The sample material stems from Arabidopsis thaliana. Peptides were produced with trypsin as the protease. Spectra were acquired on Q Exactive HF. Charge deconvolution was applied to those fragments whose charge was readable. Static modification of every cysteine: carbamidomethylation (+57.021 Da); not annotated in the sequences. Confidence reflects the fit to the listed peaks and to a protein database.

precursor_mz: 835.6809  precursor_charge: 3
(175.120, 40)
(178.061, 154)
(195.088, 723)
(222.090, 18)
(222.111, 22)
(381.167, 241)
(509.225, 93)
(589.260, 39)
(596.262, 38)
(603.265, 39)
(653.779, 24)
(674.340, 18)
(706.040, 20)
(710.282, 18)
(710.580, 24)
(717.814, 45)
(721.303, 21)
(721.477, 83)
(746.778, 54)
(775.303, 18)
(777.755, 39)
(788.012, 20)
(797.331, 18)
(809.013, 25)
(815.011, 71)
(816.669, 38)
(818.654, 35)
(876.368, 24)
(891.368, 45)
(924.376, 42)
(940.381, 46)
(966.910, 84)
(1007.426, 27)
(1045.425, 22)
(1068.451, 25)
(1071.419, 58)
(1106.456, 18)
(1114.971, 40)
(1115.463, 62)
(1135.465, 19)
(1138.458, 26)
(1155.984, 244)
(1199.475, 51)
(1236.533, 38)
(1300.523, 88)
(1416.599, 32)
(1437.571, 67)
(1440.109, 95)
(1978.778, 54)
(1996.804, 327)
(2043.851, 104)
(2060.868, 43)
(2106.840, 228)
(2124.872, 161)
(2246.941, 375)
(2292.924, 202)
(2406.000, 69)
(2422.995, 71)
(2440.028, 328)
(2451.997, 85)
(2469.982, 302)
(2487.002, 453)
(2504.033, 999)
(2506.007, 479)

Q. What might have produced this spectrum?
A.
#1 GHWQSQSQEHTQMSNSM[Oxidation]SNER - 90%
#2 GHWQSQSQEHTQM[Oxidation]SNSMSNER - 10%
These differ only in where the modification sits.

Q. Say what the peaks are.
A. 195.088 b2 | 2246.941 y19-CH4SO | 1996.804 y17 | 1155.984 y19^2 | 381.167 b3 | 2106.840 y18-H2O | 2292.924 y19-H2O | 2124.872 y18 | 509.225 b4 | 1300.523 y11 | 1437.571 y12 | 1071.419 y9 | 1978.778 y17-H2O | 1199.475 y10 | 940.381 y8 | 891.368 y15^2 | 717.814 b12^2 | 2060.868 y18-CH4SO | 175.120 y1 | 603.265 b10^2 | 816.669 y20^3 | 596.262 b5 | 1236.533 y11-CH4SO | 1416.599 b12-H2O | 1007.426 y9-CH4SO | 1068.451 b9 | 653.779 b11^2 | 721.303 y6-H2O | 775.303 y13-NH3^2 | 710.282 y12-H2O^2